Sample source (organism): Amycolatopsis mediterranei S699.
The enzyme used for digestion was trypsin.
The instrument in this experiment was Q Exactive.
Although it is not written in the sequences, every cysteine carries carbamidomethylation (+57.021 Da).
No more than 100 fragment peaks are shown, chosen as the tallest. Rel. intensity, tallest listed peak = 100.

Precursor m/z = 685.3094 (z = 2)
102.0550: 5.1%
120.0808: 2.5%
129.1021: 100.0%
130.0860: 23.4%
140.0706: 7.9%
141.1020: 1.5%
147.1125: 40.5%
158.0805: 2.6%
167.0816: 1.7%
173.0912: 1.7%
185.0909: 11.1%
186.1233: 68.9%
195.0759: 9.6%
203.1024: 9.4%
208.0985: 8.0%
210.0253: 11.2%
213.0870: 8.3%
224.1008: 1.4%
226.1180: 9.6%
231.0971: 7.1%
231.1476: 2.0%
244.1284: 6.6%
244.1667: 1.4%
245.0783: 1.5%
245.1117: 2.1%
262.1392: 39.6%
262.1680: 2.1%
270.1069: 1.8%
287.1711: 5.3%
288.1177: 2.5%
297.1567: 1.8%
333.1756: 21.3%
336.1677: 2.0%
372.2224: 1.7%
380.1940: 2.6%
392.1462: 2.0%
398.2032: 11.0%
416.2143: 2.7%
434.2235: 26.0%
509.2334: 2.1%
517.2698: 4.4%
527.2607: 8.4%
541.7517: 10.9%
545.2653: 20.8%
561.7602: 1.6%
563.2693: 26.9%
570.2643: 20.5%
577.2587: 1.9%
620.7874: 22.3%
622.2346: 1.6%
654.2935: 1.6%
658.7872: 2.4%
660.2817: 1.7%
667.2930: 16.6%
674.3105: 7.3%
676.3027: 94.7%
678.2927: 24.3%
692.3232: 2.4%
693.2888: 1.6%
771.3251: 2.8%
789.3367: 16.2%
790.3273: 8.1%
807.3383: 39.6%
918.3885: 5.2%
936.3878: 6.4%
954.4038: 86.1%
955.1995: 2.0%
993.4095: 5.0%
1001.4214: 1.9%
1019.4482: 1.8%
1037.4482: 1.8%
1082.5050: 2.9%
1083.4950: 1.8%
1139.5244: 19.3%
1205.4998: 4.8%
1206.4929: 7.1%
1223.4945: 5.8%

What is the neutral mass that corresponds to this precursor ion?
1368.604 Da, found by subtracting 1.00728 from the m/z and multiplying the difference by 2.

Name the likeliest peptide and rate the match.
#1 ETGKFEDETADK (confidence 0.99)

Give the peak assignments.
102.0550: a1
120.0808: F immonium
129.1021: y1-H2O
130.0860: y1-NH3
147.1125: y1
173.0912: int(TA)
186.1233: int(GK)
203.1024: a2
213.0870: b2-H2O
231.0971: b2
244.1284: y2-H2O
245.0783: int(ED)
245.1117: y2-NH3
262.1392: y2
270.1069: b3-H2O
287.1711: int(TGK)
288.1177: b3
333.1756: y3
392.1462: int(FED)
398.2032: b4-H2O
416.2143: b4
434.2235: y4
541.7517: y9++
545.2653: b5-H2O
563.2693: y5
570.2643: y10++
620.7874: y11++
660.2817: y6-H2O
674.3105: b6-H2O
676.3027: prec-H2O++
678.2927: y6
692.3232: b6
789.3367: b7-H2O
790.3273: b7-NH3
918.3885: b8-H2O
936.3878: b8
954.4038: y8
1037.4482: b9
1082.5050: y9
1139.5244: y10
1205.4998: b11-H2O
1206.4929: b11-H2O M+1
1223.4945: b11

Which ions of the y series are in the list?
y1, y2, y3, y4, y5, y6, y8, y9, y10 and y11.

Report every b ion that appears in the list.
b2, b3, b4, b6, b8, b9 and b11.